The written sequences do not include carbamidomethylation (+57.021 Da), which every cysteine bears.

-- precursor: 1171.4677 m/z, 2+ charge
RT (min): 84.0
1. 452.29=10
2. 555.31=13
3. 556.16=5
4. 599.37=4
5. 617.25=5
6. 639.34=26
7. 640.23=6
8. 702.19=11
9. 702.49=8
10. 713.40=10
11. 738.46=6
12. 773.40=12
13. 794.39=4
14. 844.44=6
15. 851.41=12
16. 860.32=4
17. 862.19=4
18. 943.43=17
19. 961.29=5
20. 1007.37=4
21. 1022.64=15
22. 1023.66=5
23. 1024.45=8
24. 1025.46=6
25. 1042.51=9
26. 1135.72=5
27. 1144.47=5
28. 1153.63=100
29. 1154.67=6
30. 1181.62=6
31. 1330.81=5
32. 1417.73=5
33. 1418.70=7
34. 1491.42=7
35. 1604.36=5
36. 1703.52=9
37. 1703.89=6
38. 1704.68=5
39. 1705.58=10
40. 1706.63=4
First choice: AEGYSEGCASCFGDLVGCTSSK
ID confidence: 90%
Mods: only the fixed ones
Formula: C94H144N26O38S3
Precursor error: -3.8 ppm
Backbone bonds with an ion: 6 of 21
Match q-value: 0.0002
Protein match: Uncharacterized protein (AB1Y20_021183, A0AB34JIZ5)
Order not fixed by the main ion series: A1-Y4, S5-E6, G7-A9, S10-D14, G17-K22
Peaks accounted for:
1. 452.29=10 n/a
2. 555.31=13 n/a
3. 556.16=5 n/a
4. 599.37=4 n/a
5. 617.25=5 n/a
6. 639.34=26 y6
7. 640.23=6 y6 13C
8. 702.19=11 n/a
9. 702.49=8 n/a
10. 713.40=10 n/a
11. 738.46=6 y7
12. 773.40=12 n/a
13. 794.39=4 n/a
14. 844.44=6 y16-H2O++
15. 851.41=12 y8
16. 860.32=4 n/a
17. 862.19=4 n/a
18. 943.43=17 n/a
19. 961.29=5 y18++
20. 1007.37=4 n/a
21. 1022.64=15 n/a
22. 1023.66=5 n/a
23. 1024.45=8 n/a
24. 1025.46=6 n/a
25. 1042.51=9 n/a
26. 1135.72=5 n/a
27. 1144.47=5 a11
28. 1153.63=100 y11-NH3
29. 1154.67=6 y11-NH3 13C
30. 1181.62=6 n/a
31. 1330.81=5 n/a
32. 1417.73=5 y13
33. 1418.70=7 n/a
34. 1491.42=7 b14
35. 1604.36=5 b15
36. 1703.52=9 b16
37. 1703.89=6 n/a
38. 1704.68=5 n/a
39. 1705.58=10 y16
40. 1706.63=4 y16 13C

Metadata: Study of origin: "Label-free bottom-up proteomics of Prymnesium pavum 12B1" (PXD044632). Sample organism: Prymnesium parvum. Experimental condition: strain: 12B1; material: lyophilized cell pellet; extract: tryptic peptides (urea/SDS lysate). The protease here was trypsin. Instrument: Orbitrap Fusion; fragmentation: CID. The fragment scans are low resolution (about ±0.5 m/z).